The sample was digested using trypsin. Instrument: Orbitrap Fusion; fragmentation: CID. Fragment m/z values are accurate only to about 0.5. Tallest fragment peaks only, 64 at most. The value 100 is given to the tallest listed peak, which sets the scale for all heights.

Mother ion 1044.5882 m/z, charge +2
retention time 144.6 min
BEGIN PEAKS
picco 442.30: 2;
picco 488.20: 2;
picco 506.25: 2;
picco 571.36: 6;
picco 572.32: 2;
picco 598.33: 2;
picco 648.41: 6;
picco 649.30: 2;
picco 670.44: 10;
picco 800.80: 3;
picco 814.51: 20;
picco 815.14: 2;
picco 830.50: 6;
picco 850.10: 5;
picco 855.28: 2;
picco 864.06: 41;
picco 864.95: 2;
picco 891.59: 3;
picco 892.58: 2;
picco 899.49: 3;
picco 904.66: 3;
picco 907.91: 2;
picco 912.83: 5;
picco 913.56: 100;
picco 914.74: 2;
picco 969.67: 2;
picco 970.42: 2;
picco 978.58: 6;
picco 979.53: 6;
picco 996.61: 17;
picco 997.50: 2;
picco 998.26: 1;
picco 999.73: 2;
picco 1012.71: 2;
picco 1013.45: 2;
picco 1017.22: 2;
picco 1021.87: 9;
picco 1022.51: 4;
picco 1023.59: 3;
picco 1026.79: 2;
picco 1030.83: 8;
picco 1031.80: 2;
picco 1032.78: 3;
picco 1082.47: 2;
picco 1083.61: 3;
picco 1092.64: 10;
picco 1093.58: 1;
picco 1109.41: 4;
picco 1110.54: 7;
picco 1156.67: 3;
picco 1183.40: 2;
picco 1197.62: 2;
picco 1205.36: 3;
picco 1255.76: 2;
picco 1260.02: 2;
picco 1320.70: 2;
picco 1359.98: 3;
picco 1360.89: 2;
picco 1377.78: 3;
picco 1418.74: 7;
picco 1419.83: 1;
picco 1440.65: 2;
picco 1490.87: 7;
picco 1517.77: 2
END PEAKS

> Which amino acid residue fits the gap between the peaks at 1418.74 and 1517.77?
The observed gap, 99.03, agrees with the residue mass of valine (V), 99.07.

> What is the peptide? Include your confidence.
(tmt)-LVEVPNDGGPLGIHVVPF
Match probability: 99%
Other contenders: n/a

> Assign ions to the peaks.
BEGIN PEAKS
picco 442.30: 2 unassigned;
picco 488.20: 2 unassigned;
picco 506.25: 2 unassigned;
picco 571.36: 6 b3;
picco 572.32: 2 b3 M+1;
picco 598.33: 2 y5;
picco 648.41: 6 unassigned;
picco 649.30: 2 unassigned;
picco 670.44: 10 b4;
picco 800.80: 3 unassigned;
picco 814.51: 20 b14²⁺;
picco 815.14: 2 unassigned;
picco 830.50: 6 unassigned;
picco 850.10: 5 unassigned;
picco 855.28: 2 unassigned;
picco 864.06: 41 b15²⁺;
picco 864.95: 2 unassigned;
picco 891.59: 3 unassigned;
picco 892.58: 2 unassigned;
picco 899.49: 3 unassigned;
picco 904.66: 3 unassigned;
picco 907.91: 2 unassigned;
picco 912.83: 5 unassigned;
picco 913.56: 100 b16²⁺;
picco 914.74: 2 unassigned;
picco 969.67: 2 unassigned;
picco 970.42: 2 unassigned;
picco 978.58: 6 unassigned;
picco 979.53: 6 unassigned;
picco 996.61: 17 b7;
picco 997.50: 2 b7 M+1;
picco 998.26: 1 unassigned;
picco 999.73: 2 unassigned;
picco 1012.71: 2 unassigned;
picco 1013.45: 2 unassigned;
picco 1017.22: 2 unassigned;
picco 1021.87: 9 unassigned;
picco 1022.51: 4 unassigned;
picco 1023.59: 3 unassigned;
picco 1026.79: 2 unassigned;
picco 1030.83: 8 unassigned;
picco 1031.80: 2 unassigned;
picco 1032.78: 3 unassigned;
picco 1082.47: 2 unassigned;
picco 1083.61: 3 unassigned;
picco 1092.64: 10 y11;
picco 1093.58: 1 unassigned;
picco 1109.41: 4 unassigned;
picco 1110.54: 7 b9;
picco 1156.67: 3 unassigned;
picco 1183.40: 2 unassigned;
picco 1197.62: 2 unassigned;
picco 1205.36: 3 unassigned;
picco 1255.76: 2 unassigned;
picco 1260.02: 2 unassigned;
picco 1320.70: 2 b11;
picco 1359.98: 3 unassigned;
picco 1360.89: 2 unassigned;
picco 1377.78: 3 b12;
picco 1418.74: 7 y14;
picco 1419.83: 1 y14 M+1;
picco 1440.65: 2 unassigned;
picco 1490.87: 7 b13;
picco 1517.77: 2 y15
END PEAKS